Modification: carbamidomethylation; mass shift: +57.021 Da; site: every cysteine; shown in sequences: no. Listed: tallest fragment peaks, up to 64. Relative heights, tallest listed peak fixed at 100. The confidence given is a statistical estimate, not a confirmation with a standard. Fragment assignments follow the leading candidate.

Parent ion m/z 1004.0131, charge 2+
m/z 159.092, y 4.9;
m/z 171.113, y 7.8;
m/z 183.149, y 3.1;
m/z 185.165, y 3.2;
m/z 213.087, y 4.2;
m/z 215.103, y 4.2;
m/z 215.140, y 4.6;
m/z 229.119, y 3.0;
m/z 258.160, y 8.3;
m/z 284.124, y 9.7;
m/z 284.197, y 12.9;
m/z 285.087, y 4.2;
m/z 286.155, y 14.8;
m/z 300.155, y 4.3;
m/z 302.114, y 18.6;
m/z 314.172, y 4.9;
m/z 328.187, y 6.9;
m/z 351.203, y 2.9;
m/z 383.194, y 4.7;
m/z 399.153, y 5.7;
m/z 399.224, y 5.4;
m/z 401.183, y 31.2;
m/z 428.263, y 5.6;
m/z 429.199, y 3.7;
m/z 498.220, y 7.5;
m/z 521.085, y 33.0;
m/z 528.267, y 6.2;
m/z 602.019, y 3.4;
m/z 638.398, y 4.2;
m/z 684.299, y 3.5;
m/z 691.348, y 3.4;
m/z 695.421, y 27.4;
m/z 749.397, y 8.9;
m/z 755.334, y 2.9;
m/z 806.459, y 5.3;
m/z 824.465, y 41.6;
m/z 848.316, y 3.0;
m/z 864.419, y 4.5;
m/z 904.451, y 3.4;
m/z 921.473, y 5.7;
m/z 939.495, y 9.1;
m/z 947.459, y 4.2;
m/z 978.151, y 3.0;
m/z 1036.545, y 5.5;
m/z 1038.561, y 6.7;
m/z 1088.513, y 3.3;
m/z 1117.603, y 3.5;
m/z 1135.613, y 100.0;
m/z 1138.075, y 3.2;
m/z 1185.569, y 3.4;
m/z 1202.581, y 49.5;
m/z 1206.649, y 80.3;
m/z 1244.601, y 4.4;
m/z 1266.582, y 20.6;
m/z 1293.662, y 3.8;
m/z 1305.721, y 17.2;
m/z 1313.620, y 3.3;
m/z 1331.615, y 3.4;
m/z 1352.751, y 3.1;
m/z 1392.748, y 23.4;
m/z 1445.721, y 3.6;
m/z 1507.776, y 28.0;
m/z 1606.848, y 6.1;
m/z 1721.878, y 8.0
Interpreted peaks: {"W immonium": 159.092, "VA internal": 171.113, "DV internal": 215.103, "y(2)": 215.140, "a(2)": 258.160, "EGP internal": 284.124, "b(2)": 286.155, "WD internal": 302.114, "APVD internal": 383.194, "DEGP internal": 399.153, "b(3)": 401.183, "y(4)": 428.263, "PVDEG internal": 498.220, "y(6)": 638.398, "b(6)-H2O": 684.299, "y(7)": 695.421, "y(8)-H2O": 806.459, "y(8)": 824.465, "y(9)-H2O": 921.473, "y(9)": 939.495, "y(10)": 1038.561, "y(11)-H2O": 1117.603, "y(11)": 1135.613, "y(12)": 1206.649, "y(13)": 1305.721, "y(14)": 1392.748, "y(15)": 1507.776, "y(16)": 1606.848, "y(17)": 1721.878}
Peptide call: VWDVDSVAPVDEGPIGRPV, confident
Calculated monoisotopic mass: 2006.0109 Da
Mass error: +0.4 ppm
Matched intensity: 67%
Bond coverage: 14 of 18
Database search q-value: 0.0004
Termini: one end was not made by the enzyme
Residues whose order the peaks leave open: V1-W2, P14-I15, G16-R17, P18-V19

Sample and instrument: Sample species: Caenorhabditis elegans. Sample conditions: strain: syp-4::ha(ie29); gfp::cosa-1(meIs8); genotype: HA-tagged SYP-4, GFP-tagged COSA-1; material: meiotic nuclei from germline; time: young adult (48 hours after L1); medium: peptone-enriched nematode growth medium with E. coli OP50; treatment: bait: anti-HA antibody (SYP-4::HA); extract: anti-HA immunoprecipitation, in-gel digestion. Digestion: chymotrypsin.